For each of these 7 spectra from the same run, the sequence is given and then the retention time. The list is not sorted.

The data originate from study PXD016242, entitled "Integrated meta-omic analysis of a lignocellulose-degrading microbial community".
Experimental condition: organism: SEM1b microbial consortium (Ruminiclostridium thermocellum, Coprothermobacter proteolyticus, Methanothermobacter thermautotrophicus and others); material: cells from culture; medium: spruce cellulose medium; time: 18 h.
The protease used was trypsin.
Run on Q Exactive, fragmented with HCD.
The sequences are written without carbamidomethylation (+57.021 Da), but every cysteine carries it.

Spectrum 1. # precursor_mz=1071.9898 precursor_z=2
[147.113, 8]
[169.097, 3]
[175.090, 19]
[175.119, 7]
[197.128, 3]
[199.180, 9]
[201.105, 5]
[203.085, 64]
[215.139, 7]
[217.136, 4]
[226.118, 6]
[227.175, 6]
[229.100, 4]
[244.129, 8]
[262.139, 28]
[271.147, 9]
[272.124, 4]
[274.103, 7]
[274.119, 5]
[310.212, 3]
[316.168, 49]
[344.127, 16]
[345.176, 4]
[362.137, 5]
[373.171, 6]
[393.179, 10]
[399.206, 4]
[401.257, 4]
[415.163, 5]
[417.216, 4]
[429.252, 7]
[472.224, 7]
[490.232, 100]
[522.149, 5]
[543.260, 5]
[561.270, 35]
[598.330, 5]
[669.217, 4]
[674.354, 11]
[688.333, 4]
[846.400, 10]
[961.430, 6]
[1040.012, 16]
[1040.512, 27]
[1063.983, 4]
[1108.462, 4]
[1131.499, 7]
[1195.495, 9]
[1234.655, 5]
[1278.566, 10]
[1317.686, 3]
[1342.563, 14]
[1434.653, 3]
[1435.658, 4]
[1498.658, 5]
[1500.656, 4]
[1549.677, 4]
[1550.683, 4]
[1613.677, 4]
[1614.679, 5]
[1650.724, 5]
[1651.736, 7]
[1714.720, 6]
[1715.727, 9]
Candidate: AMIITDGVFSM(ox)DGDIAPMDK
ID confidence: 99%
Peak labels: y1 at 147.113; y2 at 262.139; y3 at 393.179; y4 at 490.232; y5 at 561.270; y6 at 674.354; y8 at 846.400; y9 at 961.430; y10 at 1108.462; y11 at 1195.495; y12 at 1342.563; y14 at 1498.658; y15 at 1613.677; y16 at 1714.720; b2 at 203.085; b3 at 316.168; b4 at 429.252; y2-H2O at 244.129; y4-H2O at 472.224; y5-H2O at 543.260; y11-CH4SO at 1131.499; y12-CH4SO at 1278.566; y14-CH4SO at 1434.653; y15-CH4SO at 1549.677; y16-CH4SO at 1650.724; a2 at 175.090; a4 at 401.257; internal AP at 169.097; internal IT-H2O at 197.128; internal II-CO at 199.180; internal PM-CO at 201.105; internal IT at 215.139; internal II at 227.175; internal PM at 229.100; internal DGV at 272.124; internal TDG at 274.103; internal PMD at 344.127; internal TDGV at 373.171; internal APMD at 415.163; y14-CH4SO isotope at 1435.658; y15-CH4SO isotope at 1550.683; y15 isotope at 1614.679; y16-CH4SO isotope at 1651.736; y16 isotope at 1715.727
Retention time: 38.9 min

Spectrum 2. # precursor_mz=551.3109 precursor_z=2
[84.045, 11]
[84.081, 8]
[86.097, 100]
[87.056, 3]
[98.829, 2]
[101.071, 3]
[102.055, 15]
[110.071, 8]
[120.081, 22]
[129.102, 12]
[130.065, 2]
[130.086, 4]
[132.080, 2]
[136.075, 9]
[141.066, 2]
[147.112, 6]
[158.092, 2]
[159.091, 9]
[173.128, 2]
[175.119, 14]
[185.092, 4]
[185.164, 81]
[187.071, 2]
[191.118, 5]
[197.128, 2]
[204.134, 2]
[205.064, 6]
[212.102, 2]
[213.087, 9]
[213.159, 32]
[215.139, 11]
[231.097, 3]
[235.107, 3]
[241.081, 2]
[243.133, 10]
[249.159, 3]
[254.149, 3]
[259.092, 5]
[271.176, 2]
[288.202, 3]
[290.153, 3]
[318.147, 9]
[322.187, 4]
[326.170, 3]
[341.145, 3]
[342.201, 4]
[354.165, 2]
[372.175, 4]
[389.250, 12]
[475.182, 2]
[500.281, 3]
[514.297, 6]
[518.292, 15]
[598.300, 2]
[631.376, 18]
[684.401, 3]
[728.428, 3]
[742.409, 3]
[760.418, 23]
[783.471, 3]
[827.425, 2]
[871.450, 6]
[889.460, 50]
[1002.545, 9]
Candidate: VLEEIEELK
ID confidence: 90%
Peak labels: y1 at 147.112; y3 at 389.250; y4 at 518.292; y5 at 631.376; y6 at 760.418; y7 at 889.460; y8 at 1002.545; b2 at 213.159; b3 at 342.201; y1-H2O at 129.102; y1-NH3 at 130.086; y4-H2O at 500.281; y6-H2O at 742.409; y7-H2O at 871.450; a2 at 185.164; immonium E-H2O at 84.045; immonium K-NH3 at 84.081; immonium L/I at 86.097; immonium E at 102.055
Retention time: 20.4 min

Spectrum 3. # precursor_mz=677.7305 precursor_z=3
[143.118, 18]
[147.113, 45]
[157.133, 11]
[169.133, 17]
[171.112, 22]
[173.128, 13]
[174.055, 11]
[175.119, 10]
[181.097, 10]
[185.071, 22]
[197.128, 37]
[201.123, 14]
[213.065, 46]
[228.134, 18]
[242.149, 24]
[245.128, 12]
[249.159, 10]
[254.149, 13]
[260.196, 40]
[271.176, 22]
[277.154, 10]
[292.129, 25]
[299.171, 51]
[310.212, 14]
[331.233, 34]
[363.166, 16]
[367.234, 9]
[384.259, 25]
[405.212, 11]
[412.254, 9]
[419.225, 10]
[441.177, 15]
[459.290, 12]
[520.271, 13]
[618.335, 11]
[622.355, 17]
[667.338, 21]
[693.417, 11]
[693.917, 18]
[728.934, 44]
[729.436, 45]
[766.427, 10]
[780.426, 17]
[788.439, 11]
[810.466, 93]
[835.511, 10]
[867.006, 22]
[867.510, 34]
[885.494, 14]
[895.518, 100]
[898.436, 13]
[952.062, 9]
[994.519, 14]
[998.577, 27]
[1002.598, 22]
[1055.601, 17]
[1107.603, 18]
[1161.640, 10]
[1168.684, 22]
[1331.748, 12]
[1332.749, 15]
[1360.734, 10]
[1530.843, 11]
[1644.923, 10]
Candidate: GALGLYANLRPAVIYQALK
ID confidence: 99%
Peak labels: y1 at 147.113; y2 at 260.196; y3 at 331.233; y4 at 459.290; y5 at 622.355; y9 at 1002.598; y12 2+ at 693.417; y13 2+ at 728.934; y14 2+ at 810.466; y15 2+ at 867.006; y16 2+ at 895.518; y17 2+ at 952.062; b3 at 242.149; b4 at 299.171; b5 at 412.254; a4 at 271.176; a5 at 384.259; internal YQA at 363.166; internal IYQ at 405.212; y12 2+ isotope at 693.917; y13 2+ isotope at 729.436; y15 2+ isotope at 867.510
Retention time: 36.3 min

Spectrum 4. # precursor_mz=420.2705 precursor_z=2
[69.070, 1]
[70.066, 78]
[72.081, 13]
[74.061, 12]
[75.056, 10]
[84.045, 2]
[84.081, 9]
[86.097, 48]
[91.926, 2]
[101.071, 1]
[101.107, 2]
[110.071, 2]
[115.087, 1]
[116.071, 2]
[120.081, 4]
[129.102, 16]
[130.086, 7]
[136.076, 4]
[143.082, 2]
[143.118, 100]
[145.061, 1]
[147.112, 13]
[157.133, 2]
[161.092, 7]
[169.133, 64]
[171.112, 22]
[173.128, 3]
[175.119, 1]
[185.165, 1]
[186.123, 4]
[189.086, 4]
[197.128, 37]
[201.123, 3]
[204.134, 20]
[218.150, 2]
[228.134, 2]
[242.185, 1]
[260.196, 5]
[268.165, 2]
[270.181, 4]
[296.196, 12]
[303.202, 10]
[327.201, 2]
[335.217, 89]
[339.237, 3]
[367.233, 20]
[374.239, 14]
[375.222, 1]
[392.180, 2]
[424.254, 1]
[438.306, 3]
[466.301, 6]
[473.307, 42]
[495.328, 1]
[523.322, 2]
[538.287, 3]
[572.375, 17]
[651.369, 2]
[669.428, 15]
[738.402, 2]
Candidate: GIPVVAVGK
ID confidence: 99%
Peak labels: y1 at 147.112; y2 at 204.134; y3 at 303.202; y4 at 374.239; y5 at 473.307; y6 at 572.375; y7 at 669.428; y7 2+ at 335.217; b2 at 171.112; b3 at 268.165; b4 at 367.233; b5 at 466.301; y1-H2O at 129.102; y1-NH3 at 130.086; y2-H2O at 186.123; a2 at 143.118; a4 at 339.237; a5 at 438.306; internal PV-CO at 169.133; internal PV at 197.128; internal AVG at 228.134; internal VVA at 270.181; internal PVV at 296.196; internal VAVG at 327.201; internal PVVAVG at 523.322; immonium P at 70.066; immonium V at 72.081; immonium K-NH3 at 84.081; immonium L/I at 86.097; immonium K at 101.107
Retention time: 16.6 min

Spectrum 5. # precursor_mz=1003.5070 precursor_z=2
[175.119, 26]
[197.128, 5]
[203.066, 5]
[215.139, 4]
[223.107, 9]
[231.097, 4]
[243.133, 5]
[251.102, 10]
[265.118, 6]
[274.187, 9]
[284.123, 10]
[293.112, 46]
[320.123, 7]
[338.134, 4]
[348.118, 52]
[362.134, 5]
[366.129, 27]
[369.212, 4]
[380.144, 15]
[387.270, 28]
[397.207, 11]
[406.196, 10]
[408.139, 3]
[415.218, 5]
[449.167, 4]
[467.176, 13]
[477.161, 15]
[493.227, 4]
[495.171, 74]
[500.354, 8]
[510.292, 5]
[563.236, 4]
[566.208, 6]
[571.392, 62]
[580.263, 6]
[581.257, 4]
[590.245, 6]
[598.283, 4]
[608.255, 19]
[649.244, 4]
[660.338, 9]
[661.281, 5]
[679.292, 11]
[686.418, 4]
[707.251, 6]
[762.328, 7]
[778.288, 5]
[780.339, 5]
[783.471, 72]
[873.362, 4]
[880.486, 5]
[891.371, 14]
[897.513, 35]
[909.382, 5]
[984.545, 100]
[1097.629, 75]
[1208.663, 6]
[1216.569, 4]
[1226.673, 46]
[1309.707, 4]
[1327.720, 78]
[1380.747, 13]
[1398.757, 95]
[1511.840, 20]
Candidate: DSYEIATEISNPDAILVR
ID confidence: 99%
Peak labels: y1 at 175.119; y2 at 274.187; y3 at 387.270; y4 at 500.354; y5 at 571.392; y6 at 686.418; y7 at 783.471; y8 at 897.513; y9 at 984.545; y10 at 1097.629; y11 at 1226.673; y12 at 1327.720; y13 at 1398.757; y14 at 1511.840; b2 at 203.066; b3 at 366.129; b4 at 495.171; b5 at 608.255; b6 at 679.292; b7 at 780.339; b8 at 909.382; y8-NH3 at 880.486; y11-H2O at 1208.663; y12-H2O at 1309.707; y13-H2O at 1380.747; b3-H2O at 348.118; b4-H2O at 477.161; b5-H2O at 590.245; b6-H2O at 661.281; b7-H2O at 762.328; b8-H2O at 891.371; a3 at 338.134; a4 at 467.176; a5 at 580.263; internal EI-CO at 215.139; internal SY-CO at 223.107; internal TE at 231.097; internal EI at 243.133; internal SY at 251.102; internal YE-CO at 265.118; internal PDA at 284.123; internal YE at 293.112; internal SYE-H2O at 362.134; internal SYE at 380.144; internal PDAI at 397.207; internal YEI at 406.196; internal EIAT at 415.218; internal SYEI at 493.227; internal PDAIL at 510.292
Retention time: 42.1 min

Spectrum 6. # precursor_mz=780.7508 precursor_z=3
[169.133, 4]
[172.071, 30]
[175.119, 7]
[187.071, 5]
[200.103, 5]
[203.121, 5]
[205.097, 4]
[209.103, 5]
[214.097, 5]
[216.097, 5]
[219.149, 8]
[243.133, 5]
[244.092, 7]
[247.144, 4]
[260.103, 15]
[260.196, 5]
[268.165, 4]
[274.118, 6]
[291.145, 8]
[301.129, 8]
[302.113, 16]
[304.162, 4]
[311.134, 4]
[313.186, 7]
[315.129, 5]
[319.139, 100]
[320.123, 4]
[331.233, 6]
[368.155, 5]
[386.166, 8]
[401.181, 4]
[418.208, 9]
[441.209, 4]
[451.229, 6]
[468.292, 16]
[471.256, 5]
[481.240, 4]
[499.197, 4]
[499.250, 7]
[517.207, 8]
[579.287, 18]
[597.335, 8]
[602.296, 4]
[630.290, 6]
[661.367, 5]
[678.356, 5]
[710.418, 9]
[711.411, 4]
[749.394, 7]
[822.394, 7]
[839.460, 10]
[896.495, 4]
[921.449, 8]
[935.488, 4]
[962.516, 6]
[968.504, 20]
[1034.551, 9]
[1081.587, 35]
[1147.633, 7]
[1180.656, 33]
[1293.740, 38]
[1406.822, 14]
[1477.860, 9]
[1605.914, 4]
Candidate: NGFVMGEGAAILVLEELEHALK
ID confidence: 99%
Peak labels: y2 at 260.196; y3 at 331.233; y4 at 468.292; y5 at 597.335; y6 at 710.418; y7 at 839.460; y8 at 968.504; y9 at 1081.587; y10 at 1180.656; y11 at 1293.740; y12 at 1406.822; y13 at 1477.860; y15 at 1605.914; y17 2+ at 896.495; b2 at 172.071; b3 at 319.139; b4 at 418.208; b3-H2O at 301.129; b3-NH3 at 302.113; b4-NH3 at 401.181; a3 at 291.145; internal GE at 187.071; internal GAA at 200.103; internal GF at 205.097; internal HA at 209.103; internal FV-CO at 219.149; internal LE at 243.133; internal GEG at 244.092; internal FV at 247.144; internal GFV at 304.162; internal GAAI at 313.186; internal GEGA at 315.129; internal LEHA at 451.229
Retention time: 64.3 min

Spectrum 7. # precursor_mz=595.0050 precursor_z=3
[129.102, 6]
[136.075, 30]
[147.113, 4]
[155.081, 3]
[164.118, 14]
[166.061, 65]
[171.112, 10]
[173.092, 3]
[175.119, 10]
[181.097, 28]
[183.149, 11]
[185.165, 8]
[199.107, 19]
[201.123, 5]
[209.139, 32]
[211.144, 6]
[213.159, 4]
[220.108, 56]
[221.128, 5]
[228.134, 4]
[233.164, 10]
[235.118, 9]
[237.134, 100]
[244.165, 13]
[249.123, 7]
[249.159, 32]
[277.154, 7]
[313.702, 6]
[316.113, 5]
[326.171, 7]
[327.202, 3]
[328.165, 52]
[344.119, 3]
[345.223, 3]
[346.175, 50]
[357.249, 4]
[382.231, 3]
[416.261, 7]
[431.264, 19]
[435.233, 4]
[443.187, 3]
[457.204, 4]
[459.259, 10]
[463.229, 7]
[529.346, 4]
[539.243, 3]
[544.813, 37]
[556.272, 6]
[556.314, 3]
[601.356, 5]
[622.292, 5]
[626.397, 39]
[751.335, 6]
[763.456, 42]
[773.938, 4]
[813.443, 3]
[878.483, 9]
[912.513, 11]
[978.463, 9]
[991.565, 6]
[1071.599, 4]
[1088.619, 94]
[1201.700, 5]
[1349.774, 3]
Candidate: VHPTFIPLDHPLAAVR
ID confidence: 99%
Peak labels: y1 at 175.119; y3 at 345.223; y4 at 416.261; y5 at 529.346; y6 at 626.397; y6 2+ at 313.702; y7 at 763.456; y7 2+ at 382.231; y8 at 878.483; y9 at 991.565; y10 at 1088.619; y10 2+ at 544.813; y11 at 1201.700; y11 2+ at 601.356; y14 2+ at 773.938; b2 at 237.134; b4 at 435.233; y10-NH3 at 1071.599; a2 at 209.139; internal AV at 171.112; internal PT-H2O at 181.097; internal IP-CO at 183.149; internal PT at 199.107; internal IP at 211.144; internal TF-CO at 221.128; internal HP at 235.118; internal TF at 249.123; internal PLD at 326.171; internal PTF-H2O at 328.165; internal PTF at 346.175; internal PTFI at 459.259; internal PLDH at 463.229; internal PTFIP at 556.314
Retention time: 21.2 min